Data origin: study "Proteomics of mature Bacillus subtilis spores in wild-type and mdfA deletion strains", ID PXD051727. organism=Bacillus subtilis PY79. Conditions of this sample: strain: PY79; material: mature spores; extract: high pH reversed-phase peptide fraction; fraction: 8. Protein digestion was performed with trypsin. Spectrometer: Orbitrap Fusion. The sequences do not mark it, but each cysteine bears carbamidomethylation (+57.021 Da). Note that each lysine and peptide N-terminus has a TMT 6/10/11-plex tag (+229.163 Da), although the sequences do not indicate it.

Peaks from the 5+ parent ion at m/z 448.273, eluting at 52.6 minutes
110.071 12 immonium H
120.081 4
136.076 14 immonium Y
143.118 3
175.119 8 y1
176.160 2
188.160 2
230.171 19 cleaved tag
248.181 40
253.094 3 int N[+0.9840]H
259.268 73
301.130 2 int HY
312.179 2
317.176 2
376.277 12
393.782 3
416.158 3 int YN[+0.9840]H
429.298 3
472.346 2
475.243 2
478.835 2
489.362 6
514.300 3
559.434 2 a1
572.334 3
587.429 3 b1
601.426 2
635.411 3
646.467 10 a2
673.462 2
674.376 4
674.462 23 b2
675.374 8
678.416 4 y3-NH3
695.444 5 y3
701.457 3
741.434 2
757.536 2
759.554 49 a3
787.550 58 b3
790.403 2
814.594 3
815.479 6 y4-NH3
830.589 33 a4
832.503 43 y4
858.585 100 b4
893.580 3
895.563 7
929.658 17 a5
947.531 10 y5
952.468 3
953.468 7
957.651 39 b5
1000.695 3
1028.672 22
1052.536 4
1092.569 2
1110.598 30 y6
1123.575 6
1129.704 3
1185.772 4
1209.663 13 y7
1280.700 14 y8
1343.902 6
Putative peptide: KSLAVAVYN[+0.9840]HYKR, 99%
Mods: deamidation on N9
Chemical formula: C95[13C]12H172N23[15N]3O25
Intensity explained: 66%
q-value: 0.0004
From protein: ATP-dependent Clp protease ATP-binding subunit ClpX (clpX, P50866)
Precursor neutral mass: 2236.329 Da
Order not shown by the fragments: Y11-K12